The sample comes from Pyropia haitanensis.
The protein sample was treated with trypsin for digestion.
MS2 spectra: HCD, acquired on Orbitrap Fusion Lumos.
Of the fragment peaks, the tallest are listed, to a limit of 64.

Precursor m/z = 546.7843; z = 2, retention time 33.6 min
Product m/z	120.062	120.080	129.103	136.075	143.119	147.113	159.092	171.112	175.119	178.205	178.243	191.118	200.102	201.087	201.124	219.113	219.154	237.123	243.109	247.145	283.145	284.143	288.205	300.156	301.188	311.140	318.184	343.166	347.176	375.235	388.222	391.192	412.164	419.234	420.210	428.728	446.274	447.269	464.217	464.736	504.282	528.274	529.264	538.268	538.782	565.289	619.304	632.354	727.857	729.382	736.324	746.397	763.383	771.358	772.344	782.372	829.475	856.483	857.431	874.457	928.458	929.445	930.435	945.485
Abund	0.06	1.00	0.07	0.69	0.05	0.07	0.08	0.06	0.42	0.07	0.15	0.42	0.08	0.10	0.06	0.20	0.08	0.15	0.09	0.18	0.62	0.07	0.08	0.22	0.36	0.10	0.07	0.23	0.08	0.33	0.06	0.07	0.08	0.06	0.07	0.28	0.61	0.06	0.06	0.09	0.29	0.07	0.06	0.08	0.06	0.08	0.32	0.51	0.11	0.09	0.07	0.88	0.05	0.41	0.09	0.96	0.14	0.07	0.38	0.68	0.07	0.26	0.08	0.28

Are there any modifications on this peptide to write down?
No modification to report.

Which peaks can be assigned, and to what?
175.119 -> y1, 288.205 -> y2, 375.235 -> y3, 446.274 -> y4, 632.354 -> y5, 746.397 -> y6, 874.457 -> y7, 945.485 -> y8, 219.113 -> b2, 347.176 -> b3, 857.431 -> y7-NH3, 428.728 -> y7-H2O 2+, 928.458 -> y8-NH3, 464.736 -> y8-NH3 2+, 191.118 -> a2, 538.268 -> prec-NH3 2+, 200.102 -> internal AQ, 201.124 -> internal SL, 243.109 -> internal QN, 120.080 -> imm F, 159.092 -> imm W

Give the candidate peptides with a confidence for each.
FAQNWASLR
Estimated confidence: 99%

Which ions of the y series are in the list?
y1, y2, y3, y4, y5, y6, y7 and y8.

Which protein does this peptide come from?
Ribulose bisphosphate carboxylase large chain (rbcL, Q760T5, Pyropia yezoensis), residues 367 to 375 (shared; other genes: 23).

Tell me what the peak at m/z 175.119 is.
The ion observed at m/z 175.119 is y1. It represents the last residue (R), charge 1+.

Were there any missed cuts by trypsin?
The peptide contains none.